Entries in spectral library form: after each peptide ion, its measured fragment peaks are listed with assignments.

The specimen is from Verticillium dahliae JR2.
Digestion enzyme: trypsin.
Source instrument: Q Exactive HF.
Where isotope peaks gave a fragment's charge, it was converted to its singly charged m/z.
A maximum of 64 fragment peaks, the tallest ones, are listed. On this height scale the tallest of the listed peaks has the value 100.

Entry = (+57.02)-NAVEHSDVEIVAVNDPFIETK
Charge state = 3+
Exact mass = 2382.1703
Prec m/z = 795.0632
171.113	3 <internal-AV>
172.072	2 <b1>
185.165	2 <internal-IV-CO>
213.161	2 <internal-IV>
214.119	1 <internal-VN>
215.115	5 <a2>
217.134	4 <internal-PF-CO>
230.078	2 <internal-ND>
243.109	8 <b2>
243.134	1 <internal-EI>
245.129	6 <internal-PF>
248.161	7 <y2>
329.146	2 <internal-VND>
342.176	2 <b3>
358.214	3 <internal-PFI>
359.192	7 <y3-H2O>
360.155	2 <internal-DPF>
377.204	7 <y3>
400.184	2 <internal-AVND>
474.198	2 <internal-NDPF>
487.256	7 <internal-PFIE>
490.289	6 <y4>
568.241	5
587.286	4
608.280	5 <b5>
637.356	2 <y5>
644.303	1
667.301	2
695.309	3 <b6>
697.279	3
716.402	2 <y6-H2O>
734.410	42 <y6>
793.318	2 <b7-NH3>
810.341	11 <b7>
849.435	9 <y7>
881.412	2 <a8>
884.479	3
892.372	2 <b8-NH3>
909.407	17 <b8>
946.449	2 <y8-NH3>
963.481	25 <y8>
974.453	2
1010.451	3 <a9>
1020.437	2 <b9-H2O>
1021.423	3 <b9-NH3>
1038.450	100 <b9>
1062.547	19 <y9>
1116.545	2
1123.536	1 <a10>
1133.584	24 <y10>
1135.563	2
1151.533	43 <b10>
1232.638	7
1250.594	1
1250.604	5 <b11>
1251.592	2
1321.631	6 <b12>
//
Assignment confidence: 0.85